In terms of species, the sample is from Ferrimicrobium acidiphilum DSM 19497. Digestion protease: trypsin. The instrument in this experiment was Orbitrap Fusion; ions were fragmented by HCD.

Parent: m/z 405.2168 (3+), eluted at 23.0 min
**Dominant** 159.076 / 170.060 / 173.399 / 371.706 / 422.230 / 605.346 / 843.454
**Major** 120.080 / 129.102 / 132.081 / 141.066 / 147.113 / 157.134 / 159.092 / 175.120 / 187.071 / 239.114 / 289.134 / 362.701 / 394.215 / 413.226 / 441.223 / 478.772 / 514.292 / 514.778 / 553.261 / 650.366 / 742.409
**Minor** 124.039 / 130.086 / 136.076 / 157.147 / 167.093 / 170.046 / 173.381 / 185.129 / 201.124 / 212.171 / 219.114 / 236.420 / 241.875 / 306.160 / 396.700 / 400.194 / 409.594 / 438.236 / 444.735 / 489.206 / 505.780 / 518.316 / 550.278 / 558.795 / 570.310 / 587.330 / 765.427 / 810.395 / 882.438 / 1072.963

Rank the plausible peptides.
{"GEAITHSIVMR": "99%"}

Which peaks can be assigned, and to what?
175.12 y1, 306.16 y2, 518.32 y4, 605.35 y5, 742.41 y6, 371.71 y6++, 843.45 y7, 422.23 y7++, 478.77 y8++, 514.29 y9++, 187.07 b2, 289.13 y2-NH3, 587.33 y5-H2O, 362.70 y6-H2O++, 413.23 y7-H2O++, 505.78 y9-NH3++, 159.08 a2, 157.13 int. AI-CO, 185.13 int. AI, 201.12 int. SI, 239.11 int. TH

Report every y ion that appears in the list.
y1, y2, y4, y5, y6, y7, y8 and y9.

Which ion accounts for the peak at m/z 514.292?
The ion at m/z 514.292 is y9++, corresponding to the last 9 residues (AITHSIVMR), charge 2+.

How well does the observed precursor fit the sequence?
Referenced to the computed m/z of 405.2168, the error is +0.1 ppm.